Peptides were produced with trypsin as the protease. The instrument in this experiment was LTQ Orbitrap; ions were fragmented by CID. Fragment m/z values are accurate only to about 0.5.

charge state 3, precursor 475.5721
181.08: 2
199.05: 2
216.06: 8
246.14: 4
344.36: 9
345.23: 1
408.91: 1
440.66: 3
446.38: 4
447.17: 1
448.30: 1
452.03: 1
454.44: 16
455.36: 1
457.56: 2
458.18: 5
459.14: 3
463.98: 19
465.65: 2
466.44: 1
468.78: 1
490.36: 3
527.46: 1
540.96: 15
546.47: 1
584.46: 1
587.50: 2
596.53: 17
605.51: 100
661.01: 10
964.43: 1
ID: SQETYELKAEAR (confident, 99%)
Molecular formula: C60H97N17O23; Intensity explained: 65%; Bonds covered: 4 of 11; Precursor neutral mass: 1423.694 Da
Assigned peaks: 216.06 is b2, 246.14 is y2, 344.36 is y6^2+, 440.66 is y11-H2O^3+, 540.96 is y9^2+, 596.53 is y10-H2O^2+, 605.51 is y10^2+